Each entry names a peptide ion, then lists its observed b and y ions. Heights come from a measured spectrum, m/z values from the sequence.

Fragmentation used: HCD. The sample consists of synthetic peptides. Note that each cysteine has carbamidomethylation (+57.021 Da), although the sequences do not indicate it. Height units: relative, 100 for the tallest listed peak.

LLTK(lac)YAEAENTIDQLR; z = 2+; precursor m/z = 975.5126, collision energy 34
175.119;22 (y1)
227.175;21 (b2)
288.203;7 (y2)
328.223;5 (b3)
416.262;43 (y3)
528.339;5 (b4)
531.289;16 (y4)
644.373;8 (y5)
691.403;4 (b5)
745.420;12 (y6)
762.440;2 (b6)
859.463;23 (y7)
988.506;32 (y8)
1059.543;57 (y9)
1188.585;60 (y10)
1259.623;100 (y11)
1422.686;80 (y12)
1622.802;13 (y13)
1723.850;9 (y14)

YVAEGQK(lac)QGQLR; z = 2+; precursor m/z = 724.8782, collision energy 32
175.119;51 (y1)
263.139;14 (b2)
288.203;7 (y2)
334.176;20 (b3)
463.219;3 (b4)
473.283;12 (y4)
520.240;2 (b5)
558.294;7 (y9^2+)
593.812;1 (y10^2+)
601.342;17 (y5)
648.299;13 (b6)
801.458;27 (y6)
929.516;7 (y7)
986.538;24 (y8)
1115.580;100 (y9)
1161.553;11 (b10)
1186.617;24 (y10)

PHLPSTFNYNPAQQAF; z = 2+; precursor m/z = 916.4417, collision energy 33
166.086;26 (y1)
235.119;100 (b2)
237.123;13 (y2)
348.203;25 (b3)
365.182;7 (y3)
445.256;2 (b4)
447.727;4 (b8^2+)
493.241;3 (y4)
529.259;4 (b9^2+)
532.288;3 (b5)
564.278;3 (y5)
586.280;14 (b10^2+)
633.336;6 (b6)
634.807;6 (b11^2+)
661.330;20 (y6)
670.325;3 (b12^2+)
734.354;3 (b13^2+)
775.373;3 (y7)
780.404;14 (b7)
894.447;19 (b8)
938.437;4 (y8)
1057.510;23 (b9)
1171.553;81 (b10)
1268.606;6 (b11)
1339.643;30 (b12)
1467.702;18 (b13)